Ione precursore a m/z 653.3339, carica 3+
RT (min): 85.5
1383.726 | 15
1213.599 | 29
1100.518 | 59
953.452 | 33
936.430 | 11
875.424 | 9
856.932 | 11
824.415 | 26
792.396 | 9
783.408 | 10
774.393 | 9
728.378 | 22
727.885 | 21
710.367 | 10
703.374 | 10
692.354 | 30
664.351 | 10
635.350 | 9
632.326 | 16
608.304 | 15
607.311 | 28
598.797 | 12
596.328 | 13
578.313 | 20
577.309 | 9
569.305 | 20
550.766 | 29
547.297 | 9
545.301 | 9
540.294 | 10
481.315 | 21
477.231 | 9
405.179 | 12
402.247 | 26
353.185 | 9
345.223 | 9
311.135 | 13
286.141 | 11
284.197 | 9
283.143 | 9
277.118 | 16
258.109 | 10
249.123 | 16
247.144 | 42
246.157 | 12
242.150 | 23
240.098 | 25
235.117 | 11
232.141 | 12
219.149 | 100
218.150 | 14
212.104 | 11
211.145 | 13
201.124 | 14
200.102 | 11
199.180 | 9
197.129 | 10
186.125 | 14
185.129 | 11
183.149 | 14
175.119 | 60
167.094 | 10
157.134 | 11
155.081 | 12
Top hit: VFEQAGLLFENNH[Carbamidomethyl]GVAR
P(correct): 90%
Modifications: carbamidomethylation on H13
Theoretical neutral mass: 1956.9806 Da
Precursor error: -0.4 ppm
Explained intensity: 63%
Cleavages seen: 13 of 16
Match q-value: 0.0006
Protein match: PTS IIA-like nitrogen-regulatory protein (ptsN, Q1LRP0)
Location: 38-54
Order not shown by the fragments: V1-F2, E3-Q4, G6-L7
Marked peaks:
175.119  y(1)
200.102  internal-QA
219.149  a(2)
240.098  internal-EQ-H2O
242.150  internal-AGL
246.157  y(2)
247.144  b(2)
249.123  internal-FE-CO
258.109  internal-EQ
277.118  internal-FE
284.197  internal-GLL
345.223  y(3)
402.247  y(4)
405.179  internal-FEQ
477.231  y(8)^2
550.766  y(9)^2
596.328  y(5)
598.797  y(10)-NH3^2
607.311  y(10)^2
692.354  y(12)^2
710.367  y(6)
727.885  y(13)^2
783.408  y(14)-NH3^2
824.415  y(7)
856.932  b(15)^2
936.430  y(8)-NH3
953.452  y(8)
1100.518  y(9)
1213.599  y(10)
1383.726  y(12)

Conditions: Sample from Cupriavidus metallidurans CH34. Sample details: medium: Tris-buffered mineral salt medium with sodium gluconate. Proteolysis was carried out with trypsin. Mass spectrometer Orbitrap Exploris 480, fragmentation HCD.